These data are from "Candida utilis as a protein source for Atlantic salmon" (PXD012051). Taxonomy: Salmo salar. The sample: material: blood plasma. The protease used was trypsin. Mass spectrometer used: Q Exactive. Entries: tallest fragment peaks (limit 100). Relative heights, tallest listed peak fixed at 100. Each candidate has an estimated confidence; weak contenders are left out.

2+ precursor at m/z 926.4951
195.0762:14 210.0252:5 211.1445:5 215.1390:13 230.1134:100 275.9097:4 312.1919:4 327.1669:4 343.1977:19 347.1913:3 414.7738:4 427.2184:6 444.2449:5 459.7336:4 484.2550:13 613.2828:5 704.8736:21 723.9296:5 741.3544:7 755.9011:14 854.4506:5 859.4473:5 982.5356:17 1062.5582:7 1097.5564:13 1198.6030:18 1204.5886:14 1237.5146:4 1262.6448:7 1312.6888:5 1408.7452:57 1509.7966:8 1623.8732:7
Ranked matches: {"TQITPLTDKIQEHAEK": "high"}
Formula: C80H134N22O28; Calculated monoisotopic mass: 1850.9738 Da; Mass error: +1.0 ppm; Bond coverage: 10 of 15; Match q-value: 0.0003; Protein: Type-4 ice-structuring protein LS-12 (AFP4, B5XDA4); Species: Salmo salar; Neutral mass: 1850.976 Da; Residues whose order the peaks leave open: T1-Q2, P5-L6, Q11-E12, A14-K16
Annotation: 211.14: internal PL, 215.14: internal IT, 230.11: b2, 312.19: internal ITP, 343.20: b3, 347.19: y3, 427.22: b4-NH3, 444.24: b4, 484.26: y4, 704.87: y12++, 741.35: y6, 854.45: y7, 982.54: y8, 1097.56: y9, 1198.60: y10, 1408.75: y12, 1509.80: y13